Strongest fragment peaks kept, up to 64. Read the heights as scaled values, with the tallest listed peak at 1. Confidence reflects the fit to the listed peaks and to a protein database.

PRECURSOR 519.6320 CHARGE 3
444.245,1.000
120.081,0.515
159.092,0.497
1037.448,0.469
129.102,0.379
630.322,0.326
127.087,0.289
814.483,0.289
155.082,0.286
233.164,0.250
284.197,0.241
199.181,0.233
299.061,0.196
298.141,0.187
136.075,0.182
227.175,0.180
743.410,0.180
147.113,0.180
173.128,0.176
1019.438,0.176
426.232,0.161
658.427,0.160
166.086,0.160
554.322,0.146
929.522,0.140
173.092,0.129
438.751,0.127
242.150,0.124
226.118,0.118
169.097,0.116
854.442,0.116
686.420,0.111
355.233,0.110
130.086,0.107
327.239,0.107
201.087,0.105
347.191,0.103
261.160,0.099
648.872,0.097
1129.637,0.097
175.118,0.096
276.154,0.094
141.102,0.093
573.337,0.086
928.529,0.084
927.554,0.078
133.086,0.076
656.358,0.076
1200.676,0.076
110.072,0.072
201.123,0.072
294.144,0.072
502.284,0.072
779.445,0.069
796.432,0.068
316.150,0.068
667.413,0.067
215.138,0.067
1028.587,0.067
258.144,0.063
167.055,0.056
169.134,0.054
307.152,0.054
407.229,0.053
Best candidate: FLKPSIQLWPAEK
Probability correct: 0.99
Formula: C76H117N17O18
Error: -1.3 ppm
Intensity explained: 58%
Bond coverage: 9 of 12
Peak assignments: 147.113 -> y1, 276.154 -> y2, 347.191 -> y3, 444.245 -> y4, 630.322 -> y5, 743.410 -> y6, 648.872 -> y11++, 261.160 -> b2, 573.337 -> b5, 686.420 -> b6, 814.483 -> b7, 927.554 -> b8, 129.102 -> y1-H2O, 130.086 -> y1-NH3, 258.144 -> y2-H2O, 426.232 -> y4-H2O, 307.152 -> y5-NH3++, 854.442 -> y7-NH3, 233.164 -> a2, 658.427 -> a6, 141.102 -> int PA-CO, 169.097 -> int PA, 173.092 -> int AE-CO, 173.128 -> int SI-CO, 201.087 -> int AE, 201.123 -> int SI, 242.150 -> int IQ, 298.141 -> int PAE, 355.233 -> int IQL, 120.081 -> immonium F, 159.092 -> immonium W

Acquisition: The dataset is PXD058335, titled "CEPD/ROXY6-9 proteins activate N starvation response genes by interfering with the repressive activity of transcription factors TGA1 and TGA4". Sample source (organism): Arabidopsis thaliana. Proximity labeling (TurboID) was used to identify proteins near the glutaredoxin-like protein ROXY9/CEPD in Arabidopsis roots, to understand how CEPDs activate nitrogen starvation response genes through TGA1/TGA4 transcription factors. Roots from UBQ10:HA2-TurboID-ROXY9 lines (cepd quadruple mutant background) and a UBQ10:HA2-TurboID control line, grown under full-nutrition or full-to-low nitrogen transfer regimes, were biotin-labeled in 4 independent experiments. Recorded for this sample: strain: Col-0; material: root; treatment: biotin 150 µM, 1 h; extract: streptavidin pull-down of biotinylated proteins. The proteins underwent trypsin digestion. Spectrometer: Q Exactive HF. Fragment m/z values are singly charged equivalents where a charge could be assigned, and as recorded otherwise.